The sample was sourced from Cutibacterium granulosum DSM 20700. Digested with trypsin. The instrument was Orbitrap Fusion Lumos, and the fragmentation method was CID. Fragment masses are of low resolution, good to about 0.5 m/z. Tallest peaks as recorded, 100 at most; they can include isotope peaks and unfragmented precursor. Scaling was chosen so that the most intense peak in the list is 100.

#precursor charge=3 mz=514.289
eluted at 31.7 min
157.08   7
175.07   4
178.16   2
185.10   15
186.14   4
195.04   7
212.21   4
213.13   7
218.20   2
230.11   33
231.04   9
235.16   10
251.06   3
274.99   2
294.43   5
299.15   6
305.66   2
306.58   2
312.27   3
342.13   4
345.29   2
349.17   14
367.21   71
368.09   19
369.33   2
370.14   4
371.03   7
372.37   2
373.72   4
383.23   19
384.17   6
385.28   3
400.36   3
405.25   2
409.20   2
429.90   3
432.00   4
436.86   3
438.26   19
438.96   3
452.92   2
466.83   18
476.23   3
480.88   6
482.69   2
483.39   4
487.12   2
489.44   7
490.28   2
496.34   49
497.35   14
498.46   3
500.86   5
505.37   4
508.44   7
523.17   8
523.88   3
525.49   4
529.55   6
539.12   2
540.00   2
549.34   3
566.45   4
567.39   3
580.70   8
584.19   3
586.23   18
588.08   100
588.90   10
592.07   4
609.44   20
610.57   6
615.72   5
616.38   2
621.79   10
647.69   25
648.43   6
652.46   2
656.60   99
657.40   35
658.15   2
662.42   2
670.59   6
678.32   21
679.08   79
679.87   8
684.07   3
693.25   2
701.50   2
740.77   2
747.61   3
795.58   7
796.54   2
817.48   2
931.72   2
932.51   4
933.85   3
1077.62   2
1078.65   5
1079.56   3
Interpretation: TQHPFLAHLLAHR
Reliability: 99%
Modified residues: none | Calculated monoisotopic mass: 1539.8423 Da | Protein: DNA polymerase I (polA, U1FAR7)
Labelled peaks: 175.07 y1, 213.13 b2-NH3, 230.11 b2, 312.27 y2, 349.17 b3-H2O, 367.21 b3, 368.09 b3 isotope, 373.72 y6^2+, 383.23 y3, 384.17 y3 isotope, 438.26 y11^3+, 466.83 b8^2+, 496.34 y4, 497.35 y4 isotope, 588.08 y10^2+, 609.44 y5, 610.57 y5 isotope, 656.60 y11^2+, 795.58 b7, 796.54 b7 isotope, 817.48 y7, 932.51 b8, 1077.62 y9